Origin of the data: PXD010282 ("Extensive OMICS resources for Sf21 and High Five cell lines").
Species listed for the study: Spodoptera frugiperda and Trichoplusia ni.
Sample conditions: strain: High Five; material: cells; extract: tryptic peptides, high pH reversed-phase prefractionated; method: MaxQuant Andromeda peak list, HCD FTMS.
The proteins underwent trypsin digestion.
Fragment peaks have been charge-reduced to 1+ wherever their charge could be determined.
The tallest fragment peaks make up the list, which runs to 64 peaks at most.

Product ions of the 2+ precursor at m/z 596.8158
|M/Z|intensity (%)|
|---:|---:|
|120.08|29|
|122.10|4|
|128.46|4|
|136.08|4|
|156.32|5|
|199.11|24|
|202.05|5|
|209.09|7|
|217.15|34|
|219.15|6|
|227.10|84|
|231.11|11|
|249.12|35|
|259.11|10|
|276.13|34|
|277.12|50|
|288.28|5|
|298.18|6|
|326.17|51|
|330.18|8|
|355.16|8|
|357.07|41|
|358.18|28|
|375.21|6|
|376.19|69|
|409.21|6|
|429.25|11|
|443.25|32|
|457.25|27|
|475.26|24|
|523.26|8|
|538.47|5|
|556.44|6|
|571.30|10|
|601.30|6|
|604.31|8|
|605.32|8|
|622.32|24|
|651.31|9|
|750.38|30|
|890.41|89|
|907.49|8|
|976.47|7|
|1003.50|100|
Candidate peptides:
1) EFVVFQPEVV (prob. 0.99)
Formula: C58H85N11O16; Calculated monoisotopic mass: 1191.6176 Da; Mass error: -0.4 ppm; Explained intensity: 62%; Bonds covered: 6 of 9; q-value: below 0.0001; Order not shown by the fragments: E1-F2, P7-E8
Fragment assignments: [(217.15, "y2"), (443.25, "y4"), (277.12, "b2"), (376.19, "b3"), (475.26, "b4"), (622.32, "b5"), (750.38, "b6"), (259.11, "b2-H2O"), (358.18, "b3-H2O"), (457.25, "b4-H2O"), (604.31, "b5-H2O"), (249.12, "a2"), (199.11, "internal-PE-CO"), (209.09, "internal-PE-H2O"), (227.10, "internal-PE"), (276.13, "internal-FQ"), (326.17, "internal-PEV"), (355.16, "internal-QPE"), (120.08, "Imm-F")]